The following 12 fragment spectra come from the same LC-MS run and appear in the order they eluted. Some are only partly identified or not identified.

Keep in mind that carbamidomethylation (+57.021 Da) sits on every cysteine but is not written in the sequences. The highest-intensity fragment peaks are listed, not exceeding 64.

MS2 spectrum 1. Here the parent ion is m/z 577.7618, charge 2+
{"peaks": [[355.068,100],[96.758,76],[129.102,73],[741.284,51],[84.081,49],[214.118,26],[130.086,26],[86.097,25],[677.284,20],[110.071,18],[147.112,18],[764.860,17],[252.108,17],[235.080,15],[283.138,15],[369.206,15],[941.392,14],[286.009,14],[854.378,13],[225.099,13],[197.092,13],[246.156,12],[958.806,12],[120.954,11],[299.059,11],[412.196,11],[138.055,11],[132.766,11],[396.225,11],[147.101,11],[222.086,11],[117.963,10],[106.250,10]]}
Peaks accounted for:
y_1+ +K	147.112
y_6+	741.284
y_7+ +I	854.378
y_8+ +S	941.392
b_2+ +VN	214.118
y_1-H2O+	129.102
y_1-NH3+	130.086
y_6-CH4SO+	677.284
b_2-NH3+	197.092
b_3-H2O+	283.138
b_4-H2O+	396.225
K-NH3 immonium	84.081
L/I immonium	86.097
What it could be:
1) VNSIAM(+15.99)DTCK (highly likely)
Theoretical neutral mass: 1153.5107 Da; Cleavages seen: 4 of 9; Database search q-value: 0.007; Precursor neutral mass: 1153.509 Da

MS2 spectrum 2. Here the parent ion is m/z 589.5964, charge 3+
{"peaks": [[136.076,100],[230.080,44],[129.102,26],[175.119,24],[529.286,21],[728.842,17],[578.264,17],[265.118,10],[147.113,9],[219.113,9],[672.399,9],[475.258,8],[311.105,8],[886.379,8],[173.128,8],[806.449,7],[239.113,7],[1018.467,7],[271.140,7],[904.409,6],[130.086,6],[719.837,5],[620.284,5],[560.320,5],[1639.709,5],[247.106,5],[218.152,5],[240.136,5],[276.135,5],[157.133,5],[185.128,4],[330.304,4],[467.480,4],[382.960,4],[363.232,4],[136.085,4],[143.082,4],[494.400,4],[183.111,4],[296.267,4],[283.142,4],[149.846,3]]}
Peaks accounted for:
y_1+ +R	175.119
y_4+ +PWA	529.286
y_7+ +CNT	904.409
y_8+ +N	1018.467
y_9++ +H	578.264
y_12++ +TVT	728.842
b_2+ +YM(+15.99)	311.105
y_12-H2O++	719.837
b_2-CH4SO+	247.106
internal-TH	239.113
Y immonium	136.076
What it could be:
1) YM(+15.99)TVTHNCNTPWAR (highly likely)
Theoretical neutral mass: 1765.7665 Da; Cleavages seen: 6 of 13; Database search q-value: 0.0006; Precursor neutral mass: 1765.767 Da

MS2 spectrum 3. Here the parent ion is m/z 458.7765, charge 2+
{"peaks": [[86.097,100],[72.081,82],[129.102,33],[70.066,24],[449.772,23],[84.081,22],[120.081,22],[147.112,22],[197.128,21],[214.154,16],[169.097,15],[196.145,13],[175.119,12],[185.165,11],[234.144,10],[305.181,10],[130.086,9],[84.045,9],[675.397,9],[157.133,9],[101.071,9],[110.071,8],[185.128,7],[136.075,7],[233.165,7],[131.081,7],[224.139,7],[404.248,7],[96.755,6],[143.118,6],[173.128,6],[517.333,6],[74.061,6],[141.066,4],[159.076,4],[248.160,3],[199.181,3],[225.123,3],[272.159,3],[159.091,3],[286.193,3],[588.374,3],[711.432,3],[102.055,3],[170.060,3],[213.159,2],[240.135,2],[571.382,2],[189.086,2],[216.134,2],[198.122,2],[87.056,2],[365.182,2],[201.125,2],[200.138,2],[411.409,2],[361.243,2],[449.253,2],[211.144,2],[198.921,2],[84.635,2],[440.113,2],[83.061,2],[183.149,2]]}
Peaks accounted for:
y_1+ +K	147.112
y_2+ +S	234.144
y_3+ +A	305.181
y_4+ +V	404.248
y_5+ +L	517.333
y_6+ +A	588.374
y_7+ +S	675.397
y_1-H2O+	129.102
y_1-NH3+	130.086
y_2-H2O+	216.134
b_2-H2O+	224.139
b_2-NH3+	225.123
a_1+	101.071
a_2+	214.154
prec-H2O++	449.772
internal-SA-CO	131.081
internal-SA-H2O	141.066
internal-AL-CO	157.133
internal-SA	159.076
internal-LS-CO	173.128
internal-AL	185.128
internal-LV-CO	185.165
internal-LS	201.125
internal-LV	213.159
internal-LSA	272.159
V immonium	72.081
Q-NH3 immonium	84.045
K-NH3 immonium	84.081
L/I immonium	86.097
What it could be:
1) QLSALVASK (almost certain)
Theoretical neutral mass: 915.5389 Da; Cleavages seen: 7 of 8; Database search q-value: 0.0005; Precursor neutral mass: 915.538 Da

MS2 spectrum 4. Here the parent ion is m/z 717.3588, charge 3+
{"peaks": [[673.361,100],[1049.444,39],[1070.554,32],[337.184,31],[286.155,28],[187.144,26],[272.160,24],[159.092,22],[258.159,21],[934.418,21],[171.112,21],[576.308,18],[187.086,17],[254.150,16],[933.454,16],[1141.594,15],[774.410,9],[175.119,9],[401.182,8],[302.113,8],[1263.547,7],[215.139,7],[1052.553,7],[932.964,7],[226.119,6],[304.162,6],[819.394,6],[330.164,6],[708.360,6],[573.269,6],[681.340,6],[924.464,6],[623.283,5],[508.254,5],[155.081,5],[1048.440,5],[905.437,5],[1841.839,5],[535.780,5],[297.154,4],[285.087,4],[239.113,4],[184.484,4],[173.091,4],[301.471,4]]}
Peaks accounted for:
y_1+ +R	175.119
y_6+	576.308
y_7+ +P	673.361
y_7++	337.184
y_8+ +T	774.410
y_12+	1070.554
y_12++	535.780
y_13+ +A	1141.594
y_20++	932.964
b_2+ +VW	286.155
b_3+ +D	401.182
b_5+ +AT	573.269
y_12-H2O+	1052.553
y_15-H2O++	681.340
a_2+	258.159
internal-PG	155.081
internal-AT	173.091
internal-APG	226.119
internal-TH	239.113
internal-APGA	297.154
internal-WD	302.113
internal-PTHTA	508.254
W immonium	159.092
What it could be:
1) VWDATPTHTAPGAATPGSVSAR (highly likely)
Theoretical neutral mass: 2149.0552 Da; Cleavages seen: 9 of 21; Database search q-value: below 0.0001; Precursor neutral mass: 2149.055 Da

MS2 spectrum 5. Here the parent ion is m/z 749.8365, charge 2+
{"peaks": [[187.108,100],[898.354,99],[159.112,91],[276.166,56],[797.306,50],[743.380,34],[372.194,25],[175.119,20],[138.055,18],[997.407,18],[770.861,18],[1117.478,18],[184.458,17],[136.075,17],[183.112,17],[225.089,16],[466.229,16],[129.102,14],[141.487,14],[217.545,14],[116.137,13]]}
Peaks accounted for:
y_1+ +R	175.119
y_2+ +T	276.166
y_7+	797.306
y_8+ +T	898.354
y_9+ +V	997.407
b_2+ +SV	187.108
a_2+	159.112
What it could be:
1) SVLDSVTGDM(+15.99)SDTR (highly likely)
Theoretical neutral mass: 1497.6617 Da; Cleavages seen: 6 of 13; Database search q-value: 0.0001; Precursor neutral mass: 1497.658 Da

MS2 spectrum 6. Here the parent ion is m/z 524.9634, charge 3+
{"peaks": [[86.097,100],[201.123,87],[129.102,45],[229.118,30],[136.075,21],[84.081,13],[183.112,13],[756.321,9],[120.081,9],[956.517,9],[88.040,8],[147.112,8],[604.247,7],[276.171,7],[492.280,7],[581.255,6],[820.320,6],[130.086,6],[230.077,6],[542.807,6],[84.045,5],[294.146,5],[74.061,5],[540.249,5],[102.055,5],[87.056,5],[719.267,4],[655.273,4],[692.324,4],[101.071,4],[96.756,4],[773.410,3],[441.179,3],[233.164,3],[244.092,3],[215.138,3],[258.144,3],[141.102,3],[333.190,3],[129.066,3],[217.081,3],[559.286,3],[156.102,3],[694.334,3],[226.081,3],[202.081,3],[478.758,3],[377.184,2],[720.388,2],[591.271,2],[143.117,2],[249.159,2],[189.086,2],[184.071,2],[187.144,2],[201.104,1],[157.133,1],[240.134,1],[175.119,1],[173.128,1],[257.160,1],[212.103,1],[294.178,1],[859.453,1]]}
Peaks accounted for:
y_1+ +K	147.112
y_1++	74.061
y_7+	859.453
y_9++ +KP	542.807
b_2+ +LD	229.118
b_8+	956.517
b_8++	478.758
y_1-H2O+	129.102
y_1-NH3+	130.086
y_2-H2O+	257.160
y_2-NH3+	258.144
a_2+	201.123
internal-TL-CO	187.144
internal-PN	212.103
internal-TL	215.138
internal-FK	276.171
Q-NH3 immonium	84.045
K-NH3 immonium	84.081
L/I immonium	86.097
N immonium	87.056
D immonium	88.040
Q immonium	101.071
F immonium	120.081
What it could be:
1) LDIFKPNQQTLQK (highly likely)
Theoretical neutral mass: 1571.8671 Da; Cleavages seen: 5 of 12; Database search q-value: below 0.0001; Precursor neutral mass: 1571.868 Da
Probably co-isolated: DLTDYM(+15.99)M(+15.99)K [z=2] - y_2+ 294.146, y_3+ 441.179, y_4+ 604.247, y_5+ 719.267, y_6+ 820.320

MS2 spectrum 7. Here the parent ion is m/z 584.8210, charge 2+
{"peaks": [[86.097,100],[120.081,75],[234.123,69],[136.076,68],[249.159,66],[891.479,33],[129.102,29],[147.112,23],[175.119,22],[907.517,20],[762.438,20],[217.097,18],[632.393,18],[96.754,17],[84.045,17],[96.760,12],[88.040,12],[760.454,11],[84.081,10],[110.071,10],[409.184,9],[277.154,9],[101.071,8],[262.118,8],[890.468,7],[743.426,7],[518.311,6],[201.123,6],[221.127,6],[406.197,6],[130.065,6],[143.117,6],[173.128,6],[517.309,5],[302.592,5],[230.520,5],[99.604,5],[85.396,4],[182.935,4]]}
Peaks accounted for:
y_1+ +K	147.112
y_6+	632.393
y_7+ +Q	760.454
y_8+ +F	907.517
b_2+ +NF	262.118
b_3+ +F	409.184
y_1-H2O+	129.102
y_7-NH3+	743.426
a_2+	234.123
Q-NH3 immonium	84.045
K-NH3 immonium	84.081
L/I immonium	86.097
Q immonium	101.071
F immonium	120.081
What it could be:
1) NFFQSTALLK (highly likely)
Theoretical neutral mass: 1167.6288 Da; Cleavages seen: 4 of 9; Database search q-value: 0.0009; Precursor neutral mass: 1167.627 Da

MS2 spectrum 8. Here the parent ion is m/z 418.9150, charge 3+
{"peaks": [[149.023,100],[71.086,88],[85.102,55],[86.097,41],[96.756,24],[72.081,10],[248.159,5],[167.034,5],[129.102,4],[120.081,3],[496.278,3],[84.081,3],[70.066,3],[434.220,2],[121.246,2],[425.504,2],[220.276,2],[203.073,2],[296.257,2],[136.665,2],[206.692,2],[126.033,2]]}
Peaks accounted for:
y_2+ +TK	248.159
y_4+ +AD	434.220
b_5+	496.278
y_1-H2O+	129.102
P immonium	70.066
V immonium	72.081
K-NH3 immonium	84.081
L/I immonium	86.097
What it could be:
1) APIVDVLIADTK (highly likely)
Theoretical neutral mass: 1253.7231 Da; Cleavages seen: 3 of 11; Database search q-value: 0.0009; Precursor neutral mass: 1253.723 Da

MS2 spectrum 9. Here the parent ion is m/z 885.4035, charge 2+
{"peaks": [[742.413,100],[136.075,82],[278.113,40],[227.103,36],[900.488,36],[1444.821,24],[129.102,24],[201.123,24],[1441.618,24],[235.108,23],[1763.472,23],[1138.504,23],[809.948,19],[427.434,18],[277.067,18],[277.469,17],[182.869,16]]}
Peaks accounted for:
y_9+	1138.504
y_12+ +STD	1441.618
b_2+ +LS	201.123
y_1-H2O+	129.102
Y immonium	136.075
What it could be:
1) LSKSTDECTSVYHDK (about even)
Precursor neutral mass: 1768.792 Da

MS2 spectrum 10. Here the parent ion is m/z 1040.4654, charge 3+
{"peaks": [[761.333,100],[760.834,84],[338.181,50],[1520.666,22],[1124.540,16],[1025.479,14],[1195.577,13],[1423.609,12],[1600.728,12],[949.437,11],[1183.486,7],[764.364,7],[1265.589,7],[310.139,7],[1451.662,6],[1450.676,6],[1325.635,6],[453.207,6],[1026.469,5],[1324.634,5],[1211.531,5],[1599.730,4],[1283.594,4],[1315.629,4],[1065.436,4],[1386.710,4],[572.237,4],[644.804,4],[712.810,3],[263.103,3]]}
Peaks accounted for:
y_2+ +YR	338.181
y_3+ +D	453.207
y_6+ +PVD	764.364
y_9+ +GGA	949.437
y_11+ +FD	1211.531
y_13+ +PD	1423.609
y_14+ +P	1520.666
y_14++	760.834
b_2+ +FD	263.103
b_8+	1025.479
b_9+ +V	1124.540
b_10+ +A	1195.577
b_13+ +SWM	1599.730
b_12-H2O+	1450.676
internal-PPD	310.139
internal-PPDFD	572.237
y_14++ isotope	761.333
What it could be:
1) FDVYYTHVVASWMPPDFDGGAPVDDYR (highly likely)
Theoretical neutral mass: 3118.3807 Da; Cleavages seen: 11 of 26; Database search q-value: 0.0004; Precursor neutral mass: 3118.374 Da

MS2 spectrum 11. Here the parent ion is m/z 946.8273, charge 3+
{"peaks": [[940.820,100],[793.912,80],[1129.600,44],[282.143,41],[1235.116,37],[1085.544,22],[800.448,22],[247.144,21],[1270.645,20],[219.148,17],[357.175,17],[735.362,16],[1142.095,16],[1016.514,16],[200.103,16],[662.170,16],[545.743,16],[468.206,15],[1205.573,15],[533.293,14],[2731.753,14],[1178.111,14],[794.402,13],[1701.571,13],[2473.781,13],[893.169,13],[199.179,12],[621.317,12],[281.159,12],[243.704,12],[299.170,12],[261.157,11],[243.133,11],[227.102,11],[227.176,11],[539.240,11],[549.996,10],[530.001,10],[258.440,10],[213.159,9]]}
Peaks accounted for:
y_5+	621.317
y_6+ +N	735.362
y_13++	793.912
y_18++	1085.544
y_19++ +L	1142.095
y_21++ +DA	1235.116
y_22++ +A	1270.645
b_2+ +QA	200.103
b_3+ +V	299.170
b_3-H2O+	281.159
b_3-NH3+	282.143
b_5-NH3+	468.206
b_6-NH3+	539.240
prec-H2O+++	940.820
internal-LL-CO	199.179
internal-PE	227.102
internal-LL	227.176
internal-EL	243.133
internal-AVAD	357.175
What it could be:
1) QAVADALNQLLDPIRQELDNPEFTK (highly likely)
Theoretical neutral mass: 2837.4559 Da; Cleavages seen: 8 of 24; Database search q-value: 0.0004; Precursor neutral mass: 2837.460 Da

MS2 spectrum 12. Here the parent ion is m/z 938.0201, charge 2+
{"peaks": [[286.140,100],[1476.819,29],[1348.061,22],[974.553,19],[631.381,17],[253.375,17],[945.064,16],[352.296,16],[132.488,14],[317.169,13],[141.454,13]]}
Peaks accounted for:
y_5+	631.381
y_8+ +MVI	974.553
y_12+	1476.819
b_3+ +VAD	286.140
What it could be:
1) VADLPYLEMVILETLR (highly likely)
Theoretical neutral mass: 1874.0223 Da; Cleavages seen: 4 of 15; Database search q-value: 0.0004; Precursor neutral mass: 1874.026 Da

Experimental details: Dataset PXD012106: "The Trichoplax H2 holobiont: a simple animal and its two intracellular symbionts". The sample under study is from Trichoplax sp. H2. Experimental condition: material: whole animals. Enzyme used for proteolysis: trypsin. Spectra were acquired by HCD fragmentation; the instrument was Q Exactive.